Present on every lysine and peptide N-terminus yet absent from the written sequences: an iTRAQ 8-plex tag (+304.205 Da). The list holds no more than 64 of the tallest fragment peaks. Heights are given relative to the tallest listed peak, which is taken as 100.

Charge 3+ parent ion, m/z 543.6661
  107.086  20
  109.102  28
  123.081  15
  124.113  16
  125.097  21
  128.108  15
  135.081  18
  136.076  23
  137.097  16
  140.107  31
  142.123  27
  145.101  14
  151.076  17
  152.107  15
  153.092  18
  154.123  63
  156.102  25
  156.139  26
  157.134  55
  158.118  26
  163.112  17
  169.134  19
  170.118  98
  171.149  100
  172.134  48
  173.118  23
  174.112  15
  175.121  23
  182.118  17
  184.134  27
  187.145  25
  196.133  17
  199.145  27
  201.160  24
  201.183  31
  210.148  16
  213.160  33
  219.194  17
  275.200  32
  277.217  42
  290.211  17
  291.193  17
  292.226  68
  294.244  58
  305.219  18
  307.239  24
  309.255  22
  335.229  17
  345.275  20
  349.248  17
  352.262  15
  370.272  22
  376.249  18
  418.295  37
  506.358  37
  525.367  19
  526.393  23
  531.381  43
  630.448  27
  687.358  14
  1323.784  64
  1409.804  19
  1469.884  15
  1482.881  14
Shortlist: no confident match

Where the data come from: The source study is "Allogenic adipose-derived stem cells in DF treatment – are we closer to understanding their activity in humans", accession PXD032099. The sample was sourced from Homo sapiens. Sample details: material: wound scraping; clinical group: neuropathic diabetic foot ulcer. The protease used was trypsin. MS used: Q Exactive. Multiply charged fragments may be listed at their singly charged m/z, since the data were charge-deconvoluted.